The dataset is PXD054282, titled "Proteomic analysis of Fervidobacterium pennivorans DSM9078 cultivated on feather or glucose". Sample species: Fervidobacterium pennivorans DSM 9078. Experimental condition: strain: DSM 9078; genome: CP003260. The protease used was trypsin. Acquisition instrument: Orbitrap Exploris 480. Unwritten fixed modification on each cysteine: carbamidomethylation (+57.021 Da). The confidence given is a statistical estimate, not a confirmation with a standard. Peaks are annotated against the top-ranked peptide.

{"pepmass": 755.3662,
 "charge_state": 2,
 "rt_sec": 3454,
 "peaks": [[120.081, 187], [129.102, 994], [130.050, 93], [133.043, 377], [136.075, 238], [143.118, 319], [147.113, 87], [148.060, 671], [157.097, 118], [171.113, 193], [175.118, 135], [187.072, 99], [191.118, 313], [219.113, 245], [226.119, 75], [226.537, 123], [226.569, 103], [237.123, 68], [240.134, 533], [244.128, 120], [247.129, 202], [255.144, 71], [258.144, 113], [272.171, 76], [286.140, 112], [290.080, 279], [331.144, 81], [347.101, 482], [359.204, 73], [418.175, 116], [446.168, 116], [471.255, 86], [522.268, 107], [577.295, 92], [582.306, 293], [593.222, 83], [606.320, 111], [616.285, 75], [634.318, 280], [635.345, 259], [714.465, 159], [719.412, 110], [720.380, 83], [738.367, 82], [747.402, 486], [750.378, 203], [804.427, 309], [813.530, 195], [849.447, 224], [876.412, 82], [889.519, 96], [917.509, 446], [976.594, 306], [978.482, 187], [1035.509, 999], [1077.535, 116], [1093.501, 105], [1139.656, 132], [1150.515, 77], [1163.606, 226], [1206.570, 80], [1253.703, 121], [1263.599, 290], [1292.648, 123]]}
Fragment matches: y1-H2O at 130.050; C(cam) immonium at 133.043; Y immonium at 136.075; a2 at 143.118; y1 at 148.060; b2 at 171.113; y2 at 247.129; a3 at 258.144; b3 at 286.140; int GLC at 331.144; int CEG at 347.101; int CEGV at 446.168; b5 at 471.255; y5 at 593.222; a6 at 606.320; b6 at 634.318; a7 at 719.412; b7 at 747.402; b8 at 804.427; y8 at 876.412; a9 at 889.519; b9 at 917.509; b10 at 1077.535; b11 at 1206.570; b12 at 1263.599
Best candidate: AVDKGYIGLCEGVE
Posterior probability: 99%
Other candidates: nothing close
Mods: only the fixed ones; Formula: C65H104N16O23S; Theoretical neutral mass: 1508.7181 Da; Error: -0.2 ppm; Share of listed intensity explained: 41%; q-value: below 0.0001; Source protein: (E)-4-hydroxy-3-methyl-but-2-enyl pyrophosphate reductase (Ferpe_1885, H9UEJ1); Residues: 769-782; Measured neutral mass: 1508.718 Da; Termini: one end was not made by the enzyme; Residues the ladder does not order: A1-V2, K4-G5